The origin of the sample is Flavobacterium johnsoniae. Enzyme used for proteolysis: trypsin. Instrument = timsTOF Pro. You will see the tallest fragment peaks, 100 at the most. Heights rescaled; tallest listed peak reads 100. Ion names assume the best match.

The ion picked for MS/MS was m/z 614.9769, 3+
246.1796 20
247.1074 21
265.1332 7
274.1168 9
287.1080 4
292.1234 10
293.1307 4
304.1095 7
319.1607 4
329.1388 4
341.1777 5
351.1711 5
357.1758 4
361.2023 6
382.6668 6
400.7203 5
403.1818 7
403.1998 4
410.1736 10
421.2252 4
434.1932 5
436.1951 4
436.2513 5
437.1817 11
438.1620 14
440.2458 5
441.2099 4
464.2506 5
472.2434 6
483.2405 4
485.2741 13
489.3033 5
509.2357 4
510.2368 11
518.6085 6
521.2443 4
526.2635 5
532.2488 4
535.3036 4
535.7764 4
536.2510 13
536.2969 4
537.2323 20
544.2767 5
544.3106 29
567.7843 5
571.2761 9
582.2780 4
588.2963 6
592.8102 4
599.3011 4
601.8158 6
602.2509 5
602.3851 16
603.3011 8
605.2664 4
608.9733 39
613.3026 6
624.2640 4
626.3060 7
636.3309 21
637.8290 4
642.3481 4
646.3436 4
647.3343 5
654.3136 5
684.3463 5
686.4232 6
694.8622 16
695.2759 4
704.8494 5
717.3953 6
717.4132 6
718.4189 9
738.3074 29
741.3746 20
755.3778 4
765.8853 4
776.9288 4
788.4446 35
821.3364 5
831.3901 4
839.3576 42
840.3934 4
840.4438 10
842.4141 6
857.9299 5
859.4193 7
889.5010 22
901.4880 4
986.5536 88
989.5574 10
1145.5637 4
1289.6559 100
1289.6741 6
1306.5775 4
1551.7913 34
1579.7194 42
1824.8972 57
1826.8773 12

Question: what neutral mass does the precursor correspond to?
1841.909 Da; that is (m/z − 1.00728) times 3.

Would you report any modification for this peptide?
None.

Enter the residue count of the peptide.
Length: 16 residues.

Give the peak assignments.
246.18 -> y2 +VK, 361.20 -> y3 +D, 489.30 -> y4 +K, 602.39 -> y5 +I, 717.41 -> y6 +D, 788.44 -> y7 +A, 889.50 -> y8 +T, 986.55 -> y9 +P, 544.31 -> y10++ +T, 601.82 -> y11++ +D, 1289.66 -> y12 +S, 694.86 -> y13++ +V, 1551.79 -> y14 +Y, 857.93 -> y15++ +Y, 292.12 -> b2 +QY, 436.25 -> y8-H2O++, 485.27 -> y9-NH3++, 535.30 -> y10-H2O++, 592.81 -> y11-H2O++, 636.33 -> y12-H2O++, 274.12 -> b2-H2O, 437.18 -> b3-H2O, 438.16 -> b3-NH3, 536.25 -> b4-H2O, 537.23 -> b4-NH3, 624.26 -> b5-NH3, 738.31 -> b6-H2O, 839.36 -> b7-H2O, 1579.72 -> b14-H2O, 840.39 -> b15-NH3++, 608.97 -> precursor-H2O+++, 403.18 -> VSDT internal

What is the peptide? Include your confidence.
QYYVSDTPTADIKDVK (near certain, 99%)

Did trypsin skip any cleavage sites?
1, after K13.